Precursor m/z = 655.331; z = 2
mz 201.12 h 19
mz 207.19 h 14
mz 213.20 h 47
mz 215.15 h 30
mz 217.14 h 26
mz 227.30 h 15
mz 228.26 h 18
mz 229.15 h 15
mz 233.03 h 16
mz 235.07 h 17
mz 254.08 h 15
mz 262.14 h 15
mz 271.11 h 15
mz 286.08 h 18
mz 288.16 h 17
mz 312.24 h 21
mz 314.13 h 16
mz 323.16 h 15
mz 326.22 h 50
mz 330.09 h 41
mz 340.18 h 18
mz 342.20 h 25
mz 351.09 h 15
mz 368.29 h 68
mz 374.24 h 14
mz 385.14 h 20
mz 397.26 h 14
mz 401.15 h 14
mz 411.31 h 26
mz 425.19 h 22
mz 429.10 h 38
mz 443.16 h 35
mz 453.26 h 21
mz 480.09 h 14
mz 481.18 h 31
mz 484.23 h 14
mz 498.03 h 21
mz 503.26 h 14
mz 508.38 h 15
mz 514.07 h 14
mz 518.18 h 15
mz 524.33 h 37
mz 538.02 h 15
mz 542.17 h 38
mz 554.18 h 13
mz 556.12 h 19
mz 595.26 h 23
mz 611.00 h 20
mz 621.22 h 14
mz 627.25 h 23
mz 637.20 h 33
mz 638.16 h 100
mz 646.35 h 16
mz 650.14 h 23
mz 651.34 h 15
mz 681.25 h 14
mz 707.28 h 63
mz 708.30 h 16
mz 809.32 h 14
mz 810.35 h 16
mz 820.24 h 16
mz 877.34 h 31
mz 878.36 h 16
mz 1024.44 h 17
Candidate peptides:
- GVEFGIGFEAAGR | very likely, 90%
Matched intensity: 16%; Cleavages seen: 7 of 12; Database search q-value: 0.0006; From protein: Chorismate synthase (aroC, P31104); Protein positions: 257-269; Order not fixed by the main ion series: G1-E3, A10-R13
Peak assignments: 707.28 is y7 | 877.34 is y9 | 650.14 is y6 | 286.08 is b3 | 1024.44 is y10 | 646.35 is p-H2O(2+) | 708.30 is y7 M+1 | 820.24 is y8 | 878.36 is y9 M+1 | 374.24 is y4 | 503.26 is y5

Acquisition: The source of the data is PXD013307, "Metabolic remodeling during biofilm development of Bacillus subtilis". The sample analysed here came from Bacillus subtilis subsp. subtilis NCIB 3610 = ATCC 6051 = DSM 10. The proteins underwent trypsin digestion. Which fragmentation method? HCD. Fragments were measured at unit resolution, so match them within 0.5 m/z.